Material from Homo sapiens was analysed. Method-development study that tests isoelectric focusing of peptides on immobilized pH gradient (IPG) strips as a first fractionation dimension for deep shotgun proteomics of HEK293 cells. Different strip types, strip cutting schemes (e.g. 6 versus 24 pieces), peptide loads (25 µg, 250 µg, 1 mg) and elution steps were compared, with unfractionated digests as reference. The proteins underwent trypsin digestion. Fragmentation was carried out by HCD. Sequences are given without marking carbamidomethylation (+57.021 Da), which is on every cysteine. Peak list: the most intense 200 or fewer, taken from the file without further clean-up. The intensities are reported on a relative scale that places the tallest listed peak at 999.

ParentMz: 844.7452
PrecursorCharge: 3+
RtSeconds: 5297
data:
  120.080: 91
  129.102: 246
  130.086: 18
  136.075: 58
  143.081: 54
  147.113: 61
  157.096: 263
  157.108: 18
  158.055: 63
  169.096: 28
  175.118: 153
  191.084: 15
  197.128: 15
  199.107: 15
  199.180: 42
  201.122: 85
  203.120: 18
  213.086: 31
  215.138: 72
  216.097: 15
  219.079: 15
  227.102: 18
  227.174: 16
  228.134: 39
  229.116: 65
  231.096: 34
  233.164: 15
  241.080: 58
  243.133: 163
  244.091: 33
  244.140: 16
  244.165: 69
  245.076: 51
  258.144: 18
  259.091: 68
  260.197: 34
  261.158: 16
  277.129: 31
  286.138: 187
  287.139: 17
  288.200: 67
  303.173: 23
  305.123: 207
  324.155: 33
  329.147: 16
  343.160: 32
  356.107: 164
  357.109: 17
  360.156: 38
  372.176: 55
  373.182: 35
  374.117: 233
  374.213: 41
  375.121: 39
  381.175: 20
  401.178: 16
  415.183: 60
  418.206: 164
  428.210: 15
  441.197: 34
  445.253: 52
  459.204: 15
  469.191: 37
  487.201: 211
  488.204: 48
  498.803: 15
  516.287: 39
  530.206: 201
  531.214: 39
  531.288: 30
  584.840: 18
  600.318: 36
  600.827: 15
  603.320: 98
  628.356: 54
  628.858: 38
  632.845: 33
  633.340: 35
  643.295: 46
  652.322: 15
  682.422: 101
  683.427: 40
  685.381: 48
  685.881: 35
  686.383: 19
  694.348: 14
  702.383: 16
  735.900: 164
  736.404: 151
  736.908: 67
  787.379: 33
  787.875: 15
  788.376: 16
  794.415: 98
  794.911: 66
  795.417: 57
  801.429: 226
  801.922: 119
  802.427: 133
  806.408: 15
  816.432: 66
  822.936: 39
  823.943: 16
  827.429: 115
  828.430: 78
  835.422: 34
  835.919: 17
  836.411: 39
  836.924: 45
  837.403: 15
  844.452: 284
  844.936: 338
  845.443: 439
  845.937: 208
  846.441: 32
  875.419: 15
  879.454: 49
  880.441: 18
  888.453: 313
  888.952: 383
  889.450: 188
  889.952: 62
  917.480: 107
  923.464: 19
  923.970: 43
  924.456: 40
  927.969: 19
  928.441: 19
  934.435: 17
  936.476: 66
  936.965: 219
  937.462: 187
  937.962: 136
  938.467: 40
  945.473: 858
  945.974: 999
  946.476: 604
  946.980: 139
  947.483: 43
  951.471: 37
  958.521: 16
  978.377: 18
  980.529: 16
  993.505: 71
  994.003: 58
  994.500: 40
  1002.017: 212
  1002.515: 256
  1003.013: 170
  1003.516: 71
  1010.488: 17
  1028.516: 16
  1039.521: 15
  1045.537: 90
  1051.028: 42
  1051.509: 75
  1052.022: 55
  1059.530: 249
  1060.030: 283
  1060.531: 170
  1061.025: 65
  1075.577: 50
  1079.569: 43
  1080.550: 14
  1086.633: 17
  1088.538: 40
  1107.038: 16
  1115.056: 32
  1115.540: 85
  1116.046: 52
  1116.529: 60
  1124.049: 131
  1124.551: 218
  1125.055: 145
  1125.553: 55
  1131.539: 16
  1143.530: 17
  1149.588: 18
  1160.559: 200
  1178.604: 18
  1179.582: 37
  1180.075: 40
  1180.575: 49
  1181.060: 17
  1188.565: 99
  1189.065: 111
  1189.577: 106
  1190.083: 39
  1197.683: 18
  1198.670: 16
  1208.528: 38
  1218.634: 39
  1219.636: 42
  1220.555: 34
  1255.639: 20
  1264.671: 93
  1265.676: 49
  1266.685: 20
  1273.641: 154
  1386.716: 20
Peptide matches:
#1 (+43.01)-LEEDINSSMTNSTAASRPPVTLR	0.99
Chemical formula: C103H174N32O40S | Precursor error: -5.8 ppm | Protein's organism: Homo sapiens | Observed mass: 2531.214 Da | Order not shown by the fragments: T13-A14, A15-R17, P18-T21
Fragment ions: a1 = 129.102 | int(AA) = 143.081 | b1 = 157.096 | y1-H2O = 157.108 | y1 = 175.118 | int(SM-CO) = 191.084 | int(PV) = 197.128 | int(VT) = 201.122 | int(TL) = 215.138 | int(TN) = 216.097 | int(SM) = 219.079 | int(IN) = 228.134 | int(DI) = 229.116 | int(EE-CO) = 231.096 | int(EE-H2O) = 241.080 | int(SR) = 244.140 | int(ED) = 245.076 | a2 = 258.144 | int(EE) = 259.091 | b2 = 286.138 | b2 13C = 287.139 | y2 = 288.200 | int(DIN) = 343.160 | int(EED-H2O) = 356.107 | int(EED-H2O) 13C = 357.109 | int(EED) = 374.117 | int(EED) 13C = 375.121 | b3 = 415.183 | int(EEDI) = 487.201 | int(EEDI) 13C = 488.204 | y9++ = 498.803 | b4 = 530.206 | b4 13C = 531.214 | y11++ = 584.840 | y12++ = 628.356 | y12++ 13C = 628.858 | b5 = 643.295 | y6 = 682.422 | y6 13C = 683.427 | y13++ = 685.381 | y13++ 13C = 685.881 | y13++ 13C2 = 686.383 | y14++ = 735.900 | y14++ 13C = 736.404 | y14++ 13C2 = 736.908 | y15++ = 801.429 | y16-NH3++ = 836.411 | y17-H2O++ = 879.454 | y17++ = 888.453 | y17++ 13C = 888.952 | y17++ 13C2 = 889.450 | y17++ 13C3 = 889.952 | y18-H2O++ = 936.476 | y18-NH3++ = 936.965 | y18-NH3++ 13C = 937.462 | y18-NH3++ 13C2 = 937.962 | y18-NH3++ 13C3 = 938.467 | y18++ = 945.473 | y18++ 13C = 945.974 | y18++ 13C2 = 946.476 | y18++ 13C3 = 946.980 | y19-NH3++ = 993.505 | y19-NH3++ 13C = 994.003 | y19-NH3++ 13C2 = 994.500 | y19++ = 1002.017 | y19++ 13C = 1002.515 | y19++ 13C2 = 1003.013 | y19++ 13C3 = 1003.516 | y20-NH3++ = 1051.028 | y20++ = 1059.530 | y20++ 13C = 1060.030 | y20++ 13C2 = 1060.531 | y20++ 13C3 = 1061.025 | y21-H2O++ = 1115.056 | y21-NH3++ = 1115.540 | y21-NH3++ 13C = 1116.046 | y21++ = 1124.049 | y21++ 13C = 1124.551 | y21++ 13C2 = 1125.055 | y21++ 13C3 = 1125.553 | y22++ = 1188.565 | y22++ 13C = 1189.065 | y22++ 13C2 = 1189.577 | y22++ 13C3 = 1190.083